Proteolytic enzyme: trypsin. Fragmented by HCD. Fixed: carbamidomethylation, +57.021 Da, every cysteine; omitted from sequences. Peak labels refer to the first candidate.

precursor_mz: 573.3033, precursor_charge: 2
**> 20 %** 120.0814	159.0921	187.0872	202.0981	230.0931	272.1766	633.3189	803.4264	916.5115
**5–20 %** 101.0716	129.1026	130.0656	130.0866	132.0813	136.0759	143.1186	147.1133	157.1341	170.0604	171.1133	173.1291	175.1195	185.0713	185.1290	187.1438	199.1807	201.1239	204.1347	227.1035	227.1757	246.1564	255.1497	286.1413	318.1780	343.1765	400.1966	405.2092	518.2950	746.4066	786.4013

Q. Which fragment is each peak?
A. y1 = 147.1133, y2 = 204.1347, y3 = 318.1780, y4 = 405.2092, y5 = 518.2950, y6 = 633.3189, y7 = 746.4066, y8 = 803.4264, y9 = 916.5115, b1 = 230.0931, b2 = 343.1765, b3 = 400.1966, y1-H2O = 129.1026, y1-NH3 = 130.0866, y8-NH3 = 786.4013, a1 = 202.0981, int(IG-CO) = 143.1186, int(IG) = 171.1133, int(LS-CO) = 173.1291, int(LS) = 201.1239, int(GLD) = 286.1413, imm W = 159.0921

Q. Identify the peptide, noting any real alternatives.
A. (+43.01)-WIGLDLSNGK
Confidence: high, 99%
Alternative assignments: none close

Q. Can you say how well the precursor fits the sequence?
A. theoretical_mz=573.3011; error=+3.8 ppm.

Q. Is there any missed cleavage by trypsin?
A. None present.